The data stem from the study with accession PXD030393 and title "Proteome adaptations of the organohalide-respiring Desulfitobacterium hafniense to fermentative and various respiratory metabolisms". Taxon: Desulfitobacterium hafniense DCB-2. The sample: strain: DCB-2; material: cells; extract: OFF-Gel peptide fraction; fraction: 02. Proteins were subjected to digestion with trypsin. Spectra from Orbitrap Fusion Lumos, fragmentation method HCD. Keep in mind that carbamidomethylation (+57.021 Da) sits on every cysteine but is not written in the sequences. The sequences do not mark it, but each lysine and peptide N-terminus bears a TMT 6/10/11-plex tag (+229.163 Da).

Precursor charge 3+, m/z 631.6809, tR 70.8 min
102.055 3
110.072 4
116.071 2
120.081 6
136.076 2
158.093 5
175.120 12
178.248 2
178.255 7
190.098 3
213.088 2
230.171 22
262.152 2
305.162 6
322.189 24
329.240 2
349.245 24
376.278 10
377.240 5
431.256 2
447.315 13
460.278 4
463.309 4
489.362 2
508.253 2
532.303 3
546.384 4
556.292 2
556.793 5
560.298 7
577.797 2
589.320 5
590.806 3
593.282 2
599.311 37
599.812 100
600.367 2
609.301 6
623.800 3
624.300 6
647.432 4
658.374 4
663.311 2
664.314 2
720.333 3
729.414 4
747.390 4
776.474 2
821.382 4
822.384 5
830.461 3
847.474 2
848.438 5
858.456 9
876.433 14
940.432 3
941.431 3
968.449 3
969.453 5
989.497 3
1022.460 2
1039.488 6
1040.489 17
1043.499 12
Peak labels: 230.17 -> intact tag | 447.32 -> y2 | 376.28 -> y1 | 858.46 -> b7 | 546.38 -> y3 | 647.43 -> y4 | 658.37 -> b5 | 729.41 -> b6 | 989.50 -> b8 | 102.06 -> imm(E) | 830.46 -> a7 | 329.24 -> b1 | 776.47 -> y5
Suggested sequence: VGQGSAEMQETVAK
Assignment confidence: 90%
Modifications: only the fixed ones
Elemental formula: C74[13C]8H139N19[15N]2O27S
Theoretical neutral mass: 1892.0079 Da
Mass error: +6.8 ppm
Intensity explained: 17%
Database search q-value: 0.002
Source protein: Methyl-accepting chemotaxis sensory transducer (Dhaf_3136, B8G098)
Residues: 473-486
Organism: Desulfitobacterium hafniense
Precursor neutral mass: 1892.021 Da
Order taken from the database: G2-S5